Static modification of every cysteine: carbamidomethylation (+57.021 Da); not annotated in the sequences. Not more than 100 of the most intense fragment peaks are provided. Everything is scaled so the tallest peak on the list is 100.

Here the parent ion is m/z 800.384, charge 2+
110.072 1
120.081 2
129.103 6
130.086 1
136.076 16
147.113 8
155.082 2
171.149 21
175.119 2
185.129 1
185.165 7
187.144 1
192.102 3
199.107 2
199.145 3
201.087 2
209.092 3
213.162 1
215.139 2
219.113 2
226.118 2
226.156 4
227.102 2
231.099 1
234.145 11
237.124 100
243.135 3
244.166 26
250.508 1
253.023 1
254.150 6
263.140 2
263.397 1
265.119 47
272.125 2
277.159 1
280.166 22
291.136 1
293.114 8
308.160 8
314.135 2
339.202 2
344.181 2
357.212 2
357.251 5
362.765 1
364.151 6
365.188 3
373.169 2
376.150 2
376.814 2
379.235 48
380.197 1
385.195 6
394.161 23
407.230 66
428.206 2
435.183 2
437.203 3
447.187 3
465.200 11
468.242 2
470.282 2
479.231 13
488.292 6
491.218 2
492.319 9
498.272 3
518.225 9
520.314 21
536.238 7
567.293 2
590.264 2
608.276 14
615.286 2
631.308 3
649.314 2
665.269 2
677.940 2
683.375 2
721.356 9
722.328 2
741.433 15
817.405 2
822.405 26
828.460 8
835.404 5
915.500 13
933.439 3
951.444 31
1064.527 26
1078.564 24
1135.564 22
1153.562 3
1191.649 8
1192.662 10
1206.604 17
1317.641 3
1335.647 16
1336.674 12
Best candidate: TYEAALETIQ(+0.98)NMSK (confident)
Modified residues: deamidation on Q10 | Formula: C68H110N16O26S | Calculated mass: 1598.7498 Da | Explained intensity: 52% | Bonds covered: 12 of 13 | Source protein: 26S proteasome non-ATPase regulatory subunit 11 (PSMD11, O00231) | Species: Homo sapiens | Measured neutral mass: 1598.753 Da | Order not fixed by the main ion series: T1-Y2
Interpreted peaks:
ion	m/z
y1-H2O	129.103
y1-NH3	130.086
imm. Y	136.076
y1	147.113
internal AL	185.129
internal TI-CO	187.144
internal EA	201.087
internal TI	215.139
internal ET	231.099
y2	234.145
a2	237.124
internal LE	243.135
b2	265.119
internal EAA	272.125
internal YE	293.114
internal LET	344.181
internal YEA	364.151
y3	365.188
b3-H2O	376.150
b3	394.161
a4	437.203
b4-H2O	447.187
b4	465.200
y4	479.231
b5-H2O	518.225
b5	536.238
y5-H2O	590.264
y5	608.276
b6-H2O	631.308
b6	649.314
y6	721.356
y7	822.405
y8-H2O	933.439
y8	951.444
y9	1064.527
y10	1135.564
y11	1206.604
y12-H2O	1317.641
y12	1335.647

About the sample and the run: organism=Homo sapiens. Recorded for this sample: strain: HEK293T; material: cells; method: Q Exactive, data-dependent MS/MS. The peptides come from proteins digested with trypsin. Fragmentation method: HCD.